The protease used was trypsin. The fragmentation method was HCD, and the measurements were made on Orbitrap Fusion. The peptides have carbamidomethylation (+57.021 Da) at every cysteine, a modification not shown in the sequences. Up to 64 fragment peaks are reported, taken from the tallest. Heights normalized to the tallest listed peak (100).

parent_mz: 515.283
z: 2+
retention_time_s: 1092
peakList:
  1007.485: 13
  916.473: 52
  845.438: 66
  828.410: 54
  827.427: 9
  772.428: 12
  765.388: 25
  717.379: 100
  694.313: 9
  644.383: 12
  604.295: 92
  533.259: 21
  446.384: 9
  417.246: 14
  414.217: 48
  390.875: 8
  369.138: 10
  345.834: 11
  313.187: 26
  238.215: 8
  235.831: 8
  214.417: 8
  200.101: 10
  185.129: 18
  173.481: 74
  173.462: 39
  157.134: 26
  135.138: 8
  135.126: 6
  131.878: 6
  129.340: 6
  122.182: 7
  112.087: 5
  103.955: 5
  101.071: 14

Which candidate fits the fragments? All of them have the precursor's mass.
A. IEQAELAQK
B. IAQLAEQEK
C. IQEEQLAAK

Answer: B, IAQLAEQEK.

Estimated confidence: 99%
Ions assigned: 717.379 is y(6) | 604.295 is y(5) | 845.438 is y(7) | 828.410 is y(7)-NH3 | 916.473 is y(8) | 414.217 is y(7)-H2O 2+ | 313.187 is b(3) | 157.134 is a(2) | 533.259 is y(4) | 185.129 is b(2) | 101.071 is imm Q | 200.101 is AQ internal | 827.427 is y(7)-H2O